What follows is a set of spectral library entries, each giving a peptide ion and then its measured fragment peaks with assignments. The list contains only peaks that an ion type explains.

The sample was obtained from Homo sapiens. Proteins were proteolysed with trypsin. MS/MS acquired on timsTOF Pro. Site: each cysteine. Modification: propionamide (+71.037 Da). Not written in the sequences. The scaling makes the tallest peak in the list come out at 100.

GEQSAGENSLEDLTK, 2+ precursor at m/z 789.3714
248.160 9 y2
315.129 8 b3
361.246 8 y3
384.152 15 b4-H2O
402.162 18 b4
445.206 8 a5
455.192 11 b5-H2O
473.195 7 b5
476.274 24 y4
530.221 8 b6
605.316 19 y5
659.262 6 b7
687.331 15 y13-H2O++
687.833 23 y13-H2O++ M+1
696.338 25 y13++
718.401 10 y6
780.362 13 precursor-H2O++
780.861 16 precursor-NH3++
805.429 12 y7
919.471 26 y8
1048.516 10 y9
1105.534 100 y10
1176.570 36 y11
1263.602 34 y12
Reliability: 99%

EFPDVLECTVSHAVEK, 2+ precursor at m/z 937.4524
258.147 4 y2-H2O
312.155 11 internal PDV
375.224 6 y3
446.264 7 y4
471.184 13 b4-H2O
583.318 15 y5
588.267 8 b5
670.357 7 y6
673.360 5 a6
701.345 9 b6
769.411 4 y7
799.400 100 y14++
870.478 9 y8
872.931 6 y15++
928.446 41 precursor-H2O++
1044.521 13 y9
1173.551 19 y10
1268.629 5 y11-H2O
1286.642 23 y11
Reliability: 99%

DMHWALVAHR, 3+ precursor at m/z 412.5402
312.179 34 y2
324.145 12 internal HW
366.190 20 y3-NH3
383.217 100 y3
384.132 92 b3
395.183 11 internal HWA
482.286 19 y4
542.222 11 a4
570.215 40 b4
595.367 12 y5
613.257 15 a5
641.248 100 b5
666.401 22 y6
906.421 26 b8-H2O
Reliability: 99%